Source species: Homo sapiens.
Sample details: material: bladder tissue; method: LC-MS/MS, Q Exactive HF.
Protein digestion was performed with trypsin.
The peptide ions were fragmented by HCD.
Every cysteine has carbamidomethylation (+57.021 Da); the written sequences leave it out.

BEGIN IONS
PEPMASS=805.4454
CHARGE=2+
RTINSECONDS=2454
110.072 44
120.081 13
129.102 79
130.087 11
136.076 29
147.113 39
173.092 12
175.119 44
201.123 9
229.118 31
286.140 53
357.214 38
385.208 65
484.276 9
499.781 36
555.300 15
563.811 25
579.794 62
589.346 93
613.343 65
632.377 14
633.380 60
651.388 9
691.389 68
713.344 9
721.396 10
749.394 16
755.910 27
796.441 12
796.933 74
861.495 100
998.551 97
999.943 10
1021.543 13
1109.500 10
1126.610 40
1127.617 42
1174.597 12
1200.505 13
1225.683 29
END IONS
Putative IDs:
  VEGVVQHGSKPGLFR: 0.99
Modified residues: none; Theoretical neutral mass: 1608.8736 Da; Error: +1.6 ppm; Share of listed intensity explained: 79%; Bonds covered: 9 of 14; Protein: Integrator complex subunit 7 (INTS7, Q9NVH2); Location: 831-845; Species: Homo sapiens; Residues whose order the peaks leave open: G8-K10, P11-F14
Explained peaks: y8 (861.495) | y9 (998.551) | y5 (589.346) | p-NH3++ (796.933) | y13++ (691.389) | y11++ (613.343) | b4 (385.208) | b12-NH3++ (579.794) | b3 (286.140) | imm(H) (110.072) | y1 (175.119) | y10 M+1 (1127.617) | y10 (1126.610) | a4 (357.214) | y9++ (499.781) | b2 (229.118) | y11 (1225.683) | y14++ (755.910) | y10++ (563.811) | b7 (749.394) | y10-NH3++ (555.300) | b10 (1021.543) | imm(F) (120.081) | p-H2O++ (796.441) | a7 (721.396) | a2 (201.123) | b5 (484.276)